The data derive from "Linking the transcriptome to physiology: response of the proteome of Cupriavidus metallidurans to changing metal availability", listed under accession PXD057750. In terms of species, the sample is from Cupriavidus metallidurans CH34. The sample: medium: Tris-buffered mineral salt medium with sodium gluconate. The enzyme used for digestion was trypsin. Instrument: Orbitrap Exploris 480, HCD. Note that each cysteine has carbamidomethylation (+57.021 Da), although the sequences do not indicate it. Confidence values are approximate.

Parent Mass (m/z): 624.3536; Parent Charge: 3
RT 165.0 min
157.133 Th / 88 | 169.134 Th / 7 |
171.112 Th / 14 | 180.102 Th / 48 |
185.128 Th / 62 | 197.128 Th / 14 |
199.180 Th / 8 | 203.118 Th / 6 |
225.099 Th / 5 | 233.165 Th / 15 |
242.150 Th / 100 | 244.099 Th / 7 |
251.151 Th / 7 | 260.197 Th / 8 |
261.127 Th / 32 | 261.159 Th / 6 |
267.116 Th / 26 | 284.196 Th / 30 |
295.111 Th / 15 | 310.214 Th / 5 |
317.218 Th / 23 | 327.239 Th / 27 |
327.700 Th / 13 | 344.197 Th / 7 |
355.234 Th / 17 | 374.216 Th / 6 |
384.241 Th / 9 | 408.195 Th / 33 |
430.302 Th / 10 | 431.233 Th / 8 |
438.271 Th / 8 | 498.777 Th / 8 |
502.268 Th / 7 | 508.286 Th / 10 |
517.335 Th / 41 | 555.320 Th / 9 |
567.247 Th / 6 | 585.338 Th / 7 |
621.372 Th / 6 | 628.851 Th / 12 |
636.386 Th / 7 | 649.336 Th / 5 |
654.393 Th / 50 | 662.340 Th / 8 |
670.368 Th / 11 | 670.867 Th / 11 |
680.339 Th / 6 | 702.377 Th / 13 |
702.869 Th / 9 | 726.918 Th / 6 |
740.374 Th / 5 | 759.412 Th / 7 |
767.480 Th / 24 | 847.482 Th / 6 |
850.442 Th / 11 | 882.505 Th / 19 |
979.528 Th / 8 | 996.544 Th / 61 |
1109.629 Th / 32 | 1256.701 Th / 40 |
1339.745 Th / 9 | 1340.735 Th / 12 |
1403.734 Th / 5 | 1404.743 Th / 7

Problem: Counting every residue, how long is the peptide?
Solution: It has 17 residues.

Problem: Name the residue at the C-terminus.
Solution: K = lysine.

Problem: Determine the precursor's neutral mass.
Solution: 1870.039 Da, which is the difference m/z − 1.00728 multiplied by 3.

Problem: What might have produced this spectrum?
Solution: IAGLLM(+15.99)FINDIHSLGLK
Posterior probability: 0.99

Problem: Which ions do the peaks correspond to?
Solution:
157.133: a2
171.112: int. GL
185.128: b2
225.099: int. HS
233.165: int. FI-CO
242.150: b3
251.151: int. IH
260.197: y2
261.127: int. LM(+15.99)
261.159: int. FI
267.116: int. M(+15.99)F-CO
284.196: int. GLL
295.111: int. M(+15.99)F
317.218: y3
327.239: a4
327.700: y6²⁺
355.234: b4
384.241: y7²⁺
408.195: int. LM(+15.99)F
430.302: y4
431.233: int. GLLM(+15.99)
498.777: y9²⁺
517.335: y5
555.320: y10²⁺
628.851: y11²⁺
636.386: y6-H2O
654.393: y6
670.368: y12-CH4SO²⁺
670.867: y12-CH4SO²⁺ isotope
702.377: y12²⁺
767.480: y7
882.505: y8
979.528: y9-NH3
996.544: y9
1109.629: y10
1256.701: y11
1339.745: y12-CH4SO
1403.734: y12
1404.743: y12 isotope